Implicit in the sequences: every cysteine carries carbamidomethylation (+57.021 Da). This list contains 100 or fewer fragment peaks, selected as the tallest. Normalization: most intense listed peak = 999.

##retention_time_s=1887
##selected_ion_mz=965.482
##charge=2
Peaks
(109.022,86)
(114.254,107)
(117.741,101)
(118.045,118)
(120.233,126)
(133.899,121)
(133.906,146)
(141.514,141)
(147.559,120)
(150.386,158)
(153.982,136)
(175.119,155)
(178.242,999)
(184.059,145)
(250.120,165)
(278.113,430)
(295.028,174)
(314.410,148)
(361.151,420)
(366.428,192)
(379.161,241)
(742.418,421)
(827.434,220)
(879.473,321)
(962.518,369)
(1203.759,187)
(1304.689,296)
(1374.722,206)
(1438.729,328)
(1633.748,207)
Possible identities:
#1 NYTIANNIM(+15.99)HGVTVNPR - 90%
Chemical formula: C82H132N26O26S | Measured neutral mass: 1928.949 Da
Annotated peaks: y1 +R = 175.12, y7 = 742.42, y8 +H = 879.47, y13 = 1438.73, b2 +NY = 278.11, b3 +T = 379.16, y9-CH4SO = 962.52, y13-CH4SO = 1374.72, b3-H2O = 361.15, a2 = 250.12

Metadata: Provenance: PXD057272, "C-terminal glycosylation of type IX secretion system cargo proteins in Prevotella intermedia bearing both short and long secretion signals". Source organism: Prevotella intermedia ATCC 25611 = DSM 20706. Sample conditions: strain: ATCC 25611; medium: brain-heart infusion and tryptic soy broth with hemin, vitamin K and cysteine; time: 24 h growth. The proteins had been digested by trypsin. Source instrument: Orbitrap Fusion Lumos.